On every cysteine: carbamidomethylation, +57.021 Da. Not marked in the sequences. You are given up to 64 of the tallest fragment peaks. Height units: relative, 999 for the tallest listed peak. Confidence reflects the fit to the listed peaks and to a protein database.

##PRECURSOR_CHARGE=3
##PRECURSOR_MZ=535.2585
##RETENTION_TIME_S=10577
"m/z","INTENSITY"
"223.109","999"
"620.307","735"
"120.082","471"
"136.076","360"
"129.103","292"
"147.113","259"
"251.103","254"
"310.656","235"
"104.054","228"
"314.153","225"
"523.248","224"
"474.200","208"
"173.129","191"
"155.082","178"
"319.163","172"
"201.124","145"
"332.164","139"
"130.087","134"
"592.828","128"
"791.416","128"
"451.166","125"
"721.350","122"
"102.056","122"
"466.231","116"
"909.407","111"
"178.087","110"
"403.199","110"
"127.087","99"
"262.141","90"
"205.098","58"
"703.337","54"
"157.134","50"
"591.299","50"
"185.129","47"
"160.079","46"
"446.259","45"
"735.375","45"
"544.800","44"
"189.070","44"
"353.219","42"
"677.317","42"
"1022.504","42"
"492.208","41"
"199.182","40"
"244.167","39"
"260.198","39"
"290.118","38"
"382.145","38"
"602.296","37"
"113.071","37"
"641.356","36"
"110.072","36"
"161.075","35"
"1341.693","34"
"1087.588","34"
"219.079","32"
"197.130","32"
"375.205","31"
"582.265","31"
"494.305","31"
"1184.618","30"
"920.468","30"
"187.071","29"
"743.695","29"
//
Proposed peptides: {"SYMSILGMTPGFGDK": "99%"}
Calculated mass: 1602.7422 Da
Matched intensity: 82%
Bonds covered: 11 of 14
Source protein: Glutamate dehydrogenase 1, mitochondrial (GLUD1, P00367)
Residues the ladder does not order: S1-Y2, S4-I5, G7-M8
Assigned peaks: 104.054 is immonium M; 120.082 is immonium F; 127.087 is internal-PG-28; 129.103 is y1-18; 130.087 is y1-17; 136.076 is immonium Y; 147.113 is y1; 155.082 is internal-PG; 161.075 is internal-GM-28; 173.129 is internal-SI-28; 189.070 is internal-GM; 201.124 is internal-SI; 205.098 is internal-GF; 219.079 is internal-MS; 223.109 is a2; 251.103 is b2; 262.141 is y2; 290.118 is internal-GMT; 310.656 is y6(2+); 314.153 is internal-MSI-18; 319.163 is y3; 332.164 is internal-MSI; 382.145 is b3; 403.199 is internal-LGMT; 451.166 is b4-18; 466.231 is y4; 474.200 is internal-PGFGD; 523.248 is y5; 582.265 is b5; 602.296 is y6-18; 620.307 is y6; 703.337 is y7-18; 721.350 is y7; 909.407 is y9; 1022.504 is y10

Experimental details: Species of origin: Homo sapiens. Fragmentation by HCD.